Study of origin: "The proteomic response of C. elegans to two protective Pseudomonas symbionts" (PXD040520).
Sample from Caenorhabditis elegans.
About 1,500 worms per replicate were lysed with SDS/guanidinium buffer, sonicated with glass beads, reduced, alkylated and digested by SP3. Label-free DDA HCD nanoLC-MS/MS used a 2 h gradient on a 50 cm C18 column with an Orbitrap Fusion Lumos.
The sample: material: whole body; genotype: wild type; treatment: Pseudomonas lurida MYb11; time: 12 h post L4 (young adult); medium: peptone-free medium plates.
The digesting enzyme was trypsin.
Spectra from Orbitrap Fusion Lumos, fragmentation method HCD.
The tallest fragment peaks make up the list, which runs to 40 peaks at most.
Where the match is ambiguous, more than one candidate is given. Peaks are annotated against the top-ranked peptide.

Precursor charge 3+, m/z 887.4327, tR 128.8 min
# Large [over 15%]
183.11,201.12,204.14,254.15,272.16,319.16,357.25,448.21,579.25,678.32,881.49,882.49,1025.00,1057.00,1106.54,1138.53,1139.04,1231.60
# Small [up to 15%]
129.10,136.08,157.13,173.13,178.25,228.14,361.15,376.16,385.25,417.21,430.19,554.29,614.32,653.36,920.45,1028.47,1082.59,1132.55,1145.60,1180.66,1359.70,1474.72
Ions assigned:
m/z 204.14: y2
m/z 319.16: y3
m/z 448.21: y4
m/z 579.25: y5
m/z 678.32: y6
m/z 920.45: y8
m/z 1231.60: y11
m/z 1359.70: y12
m/z 1474.72: y13
m/z 1028.47: y18 2+
m/z 1057.00: y19 2+
m/z 1138.53: y20 2+
m/z 201.12: b2
m/z 272.16: b3
m/z 385.25: b4
m/z 129.10: y1-H2O
m/z 430.19: y4-H2O
m/z 1025.00: y19-CH4SO 2+
m/z 1106.54: y20-CH4SO 2+
m/z 183.11: b2-H2O
m/z 254.15: b3-H2O
m/z 173.13: a2
m/z 357.25: a4
m/z 376.16: M(+15.99)LD internal
m/z 554.29: PVDEI internal
m/z 653.36: PVDEIV internal
m/z 136.08: Imm-Y
m/z 1139.04: y20 2+ isotope
Peptide: LSAIYGGTYM(+15.99)LDKPVDEIVMEN(+0.98)GK (prob. 0.99)
Formula: C117H186N26O40S2
Calculated mass: 2659.2761 Da
Precursor mass error: +0.1 ppm
Share of listed intensity explained: 80%
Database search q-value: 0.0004
Protein: Rab GDP dissociation inhibitor (gdi-1, Q2V4S2)
Protein positions: 242-265
Taxon: Caenorhabditis elegans
Order not shown by the fragments: L1-S2, G7-L11, P14-D16, E17-I18, G23-K24